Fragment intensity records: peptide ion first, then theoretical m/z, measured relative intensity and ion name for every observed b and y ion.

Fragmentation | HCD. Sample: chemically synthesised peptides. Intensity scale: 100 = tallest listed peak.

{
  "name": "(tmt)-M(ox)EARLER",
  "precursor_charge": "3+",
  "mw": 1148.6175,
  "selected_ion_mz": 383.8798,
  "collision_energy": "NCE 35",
  "mass_to_charge": [175.119,287.177,304.162,322.696,377.206,387.217,417.246,506.248,573.347],
  "abundance": [24,2,9,100,5,12,20,4,2],
  "label": ["y1","y4(2+)","y2","y5(2+)","b1","y6(2+)","y3","b2","y4"]
}

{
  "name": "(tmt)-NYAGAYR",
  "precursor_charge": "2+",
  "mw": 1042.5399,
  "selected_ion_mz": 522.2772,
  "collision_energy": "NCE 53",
  "mass_to_charge": [175.119,338.182,344.213,409.219,466.241,507.276,537.278,578.314,635.335,700.341,706.372],
  "abundance": [94,11,100,4,10,70,9,46,57,4,4],
  "label": ["y1","y2","b1","y3","y4","b2","y5","b3","b4","y6","b5"]
}

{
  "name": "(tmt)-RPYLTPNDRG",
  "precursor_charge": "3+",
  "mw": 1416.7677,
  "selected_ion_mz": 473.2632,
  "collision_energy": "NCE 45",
  "mass_to_charge": [193.639,232.140,242.166,279.635,323.697,347.167,380.239,386.271,430.763,461.210,479.290,483.324,536.311,558.263,593.825,646.387,659.311,759.471,772.395,860.519,935.458,1032.511],
  "abundance": [15,89,3,11,19,12,16,14,37,31,3,3,8,100,10,8,16,4,9,4,4,10],
  "label": ["b1(2+)","y2","b2(2+)","y5(2+)","b3(2+)","y3","b4(2+)","b1","b5(2+)","y4","b6(2+)","b2","b7(2+)","y5","b8(2+)","b3","y6","b4","y7","b5","y8","y9"]
}

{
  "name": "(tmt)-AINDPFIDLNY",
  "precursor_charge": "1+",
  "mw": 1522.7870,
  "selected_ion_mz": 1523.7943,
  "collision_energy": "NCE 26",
  "mass_to_charge": [301.207,414.291,528.334,643.361,740.414,881.440,887.482,996.467,1000.567,1110.510,1115.593,1228.677,1342.720],
  "abundance": [4,6,7,100,2,10,14,1,27,1,47,24,23],
  "label": ["b1","b2","b3","b4","b5","y7","b6","y8","b7","y9","b8","b9","b10"]
}

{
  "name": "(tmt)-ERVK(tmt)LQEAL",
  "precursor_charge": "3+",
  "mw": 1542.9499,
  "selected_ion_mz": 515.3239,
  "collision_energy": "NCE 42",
  "mass_to_charge": [132.102,203.139,258.161,359.213,486.324,542.866,606.895,614.382,671.416,706.935,930.582],
  "abundance": [100,51,40,23,9,51,31,37,43,6,6],
  "label": ["y1","y2","b2(2+)","b1","b4(2+)","b5(2+)","b6(2+)","b3","b7(2+)","b8(2+)","y6"]
}